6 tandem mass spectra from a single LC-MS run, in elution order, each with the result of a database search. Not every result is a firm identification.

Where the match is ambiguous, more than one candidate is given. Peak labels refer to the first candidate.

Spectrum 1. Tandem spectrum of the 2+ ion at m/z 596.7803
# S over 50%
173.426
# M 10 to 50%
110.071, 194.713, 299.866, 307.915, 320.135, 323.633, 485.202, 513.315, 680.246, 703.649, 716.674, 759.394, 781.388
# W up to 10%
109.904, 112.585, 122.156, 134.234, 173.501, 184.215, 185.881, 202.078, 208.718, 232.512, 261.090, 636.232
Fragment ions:
m/z 513.315: y4
m/z 759.394: y6
m/z 320.135: b3
m/z 680.246: b6
m/z 110.071: imm(H)
Candidate sequences:
  [Gln->pyro-Glu]-QAHNMDPQLR | 90%
Monoisotopic mass: 1191.5455 Da; Precursor error: +0.5 ppm; Protein match: Fatty acid synthase (FASN, Q71SP7); Stretches of unproven order: Q1-H3, M5-D6, P7-R10

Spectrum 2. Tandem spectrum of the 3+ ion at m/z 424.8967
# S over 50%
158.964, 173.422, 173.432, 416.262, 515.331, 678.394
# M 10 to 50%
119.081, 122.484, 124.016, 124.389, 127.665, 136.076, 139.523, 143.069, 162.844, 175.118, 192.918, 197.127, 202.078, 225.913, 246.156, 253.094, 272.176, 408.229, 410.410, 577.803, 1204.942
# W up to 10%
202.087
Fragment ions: nothing assigned
Candidate sequences: unassigned

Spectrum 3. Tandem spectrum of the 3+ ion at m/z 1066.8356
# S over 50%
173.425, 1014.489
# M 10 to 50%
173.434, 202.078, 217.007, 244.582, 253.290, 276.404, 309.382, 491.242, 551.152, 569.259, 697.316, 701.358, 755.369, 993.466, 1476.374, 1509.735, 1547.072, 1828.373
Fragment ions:
m/z 701.358: y6
m/z 1014.489: y9
m/z 1509.735: y14
m/z 755.369: y14²⁺
m/z 697.316: b7
m/z 993.466: b11
m/z 569.259: int(PAEEAA)
Candidate sequences:
  EAQPAAEPAGAPAEEAAQPQAQAPTDPEQTAR | 60%
  anything else | 40%

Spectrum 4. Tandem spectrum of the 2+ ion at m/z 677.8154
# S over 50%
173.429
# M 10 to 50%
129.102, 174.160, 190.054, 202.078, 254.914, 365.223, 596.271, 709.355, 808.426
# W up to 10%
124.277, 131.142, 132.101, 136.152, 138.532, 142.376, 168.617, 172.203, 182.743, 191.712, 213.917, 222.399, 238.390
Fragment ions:
m/z 596.271: y6
m/z 709.355: y7
m/z 808.426: y8
m/z 190.054: b1
m/z 129.102: y1-H2O
Candidate sequences:
  [Acetyl]-M[Oxidation]EEVVITGM[Oxidation]SGK | 90%
Monoisotopic mass: 1353.6156 Da; Precursor error: +0.5 ppm; Protein match: Fatty acid synthase (FASN, Q71SP7); Stretches of unproven order: E2-V4, T7-K12

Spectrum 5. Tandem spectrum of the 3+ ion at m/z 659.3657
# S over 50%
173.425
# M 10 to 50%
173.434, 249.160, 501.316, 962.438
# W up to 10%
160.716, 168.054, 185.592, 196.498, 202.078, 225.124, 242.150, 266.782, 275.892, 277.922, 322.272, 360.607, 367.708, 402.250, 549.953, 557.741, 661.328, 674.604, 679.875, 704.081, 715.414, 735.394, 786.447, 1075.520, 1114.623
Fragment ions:
m/z 402.250: y3
m/z 501.316: y4
m/z 715.414: y6
m/z 786.447: y7
m/z 1114.623: y10
m/z 249.160: a2
Candidate sequences:
  LYTLQDKTQVADVVINR | 90%
Monoisotopic mass: 1975.0738 Da; Precursor error: +0.7 ppm; Protein match: Fatty acid synthase (FASN, Q71SP7); Stretches of unproven order: L1-K7, T8-V10, D12-V13, I15-R17

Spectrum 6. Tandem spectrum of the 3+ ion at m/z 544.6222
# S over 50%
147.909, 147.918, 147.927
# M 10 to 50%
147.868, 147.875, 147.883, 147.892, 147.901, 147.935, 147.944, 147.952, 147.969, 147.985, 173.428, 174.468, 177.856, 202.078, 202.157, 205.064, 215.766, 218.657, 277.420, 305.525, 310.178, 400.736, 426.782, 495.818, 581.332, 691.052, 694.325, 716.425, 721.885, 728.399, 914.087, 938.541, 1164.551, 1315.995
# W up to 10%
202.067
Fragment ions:
m/z 310.178: y2
m/z 581.332: y5
m/z 728.399: y6
m/z 938.541: y8
m/z 205.064: b2
m/z 694.325: b6
Candidate sequences:
  GM[Oxidation]VDKFPLFTAVYK | 90%
Monoisotopic mass: 1630.8429 Da; Precursor error: +1.1 ppm; Protein match: Glycerol-3-phosphate dehydrogenase [NAD(+)], cytoplasmic (GPD1, Q5EA88); Stretches of unproven order: G1-M2, V3-F6, P7-L8, T10-V12, Y13-K14

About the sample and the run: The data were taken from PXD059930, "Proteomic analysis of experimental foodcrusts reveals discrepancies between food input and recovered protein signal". Foodcrust extracted in 6 M GuHCl, reduced/alkylated (TCEP/CAA), SP3 bead clean-up, trypsin digestion, C18 ZipTip desalting; nanoLC C18 on Orbitrap Fusion, positive mode DDA top12, HCD. The peptides result from digestion with trypsin. Run on Orbitrap Fusion, fragmented with HCD.